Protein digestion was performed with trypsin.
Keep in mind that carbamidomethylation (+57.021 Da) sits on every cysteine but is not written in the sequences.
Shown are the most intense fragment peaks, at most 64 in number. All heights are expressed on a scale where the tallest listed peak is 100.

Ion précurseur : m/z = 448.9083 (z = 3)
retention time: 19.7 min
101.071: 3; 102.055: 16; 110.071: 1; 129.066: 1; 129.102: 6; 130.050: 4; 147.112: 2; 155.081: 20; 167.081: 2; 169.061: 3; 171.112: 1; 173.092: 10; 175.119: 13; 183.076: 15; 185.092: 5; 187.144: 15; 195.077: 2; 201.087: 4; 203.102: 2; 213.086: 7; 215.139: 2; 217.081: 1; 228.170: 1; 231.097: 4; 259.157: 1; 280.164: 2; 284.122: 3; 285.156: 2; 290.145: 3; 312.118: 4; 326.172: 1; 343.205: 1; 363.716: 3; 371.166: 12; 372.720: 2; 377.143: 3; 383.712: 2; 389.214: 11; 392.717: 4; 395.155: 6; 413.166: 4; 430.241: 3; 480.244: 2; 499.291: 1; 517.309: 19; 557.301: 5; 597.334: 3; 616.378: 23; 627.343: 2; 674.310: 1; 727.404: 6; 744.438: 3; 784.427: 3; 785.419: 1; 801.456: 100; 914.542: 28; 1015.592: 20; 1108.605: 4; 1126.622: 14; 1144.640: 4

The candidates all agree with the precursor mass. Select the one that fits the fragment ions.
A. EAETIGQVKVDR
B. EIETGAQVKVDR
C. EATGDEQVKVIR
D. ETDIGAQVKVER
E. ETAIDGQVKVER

Option A, EAETIGQVKVDR. Matches (b and y ions) = 13 for A, 8 for B, 3 for C, 2 for D and 2 for E.

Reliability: 99%
Matched peaks: 101.071 = imm Q, 102.055 = a1, 171.112 = int. IG, 173.092 = a2, 175.119 = y1, 183.076 = b2-H2O, 187.144 = int. TI-CO, 201.087 = b2, 203.102 = int. ET-CO, 213.086 = int. ET-H2O, 215.139 = int. TI, 228.170 = int. VK, 231.097 = int. ET, 259.157 = y4^2, 285.156 = int. GQV, 290.145 = y2, 312.118 = b3-H2O, 363.716 = y6-H2O^2, 372.720 = y6^2, 389.214 = y3, 392.717 = y7-NH3^2, 413.166 = b4-H2O, 517.309 = y4, 616.378 = y5, 727.404 = y6-NH3, 744.438 = y6, 784.427 = y7-NH3, 801.456 = y7, 914.542 = y8, 1015.592 = y9, 1126.622 = y10-H2O, 1144.640 = y10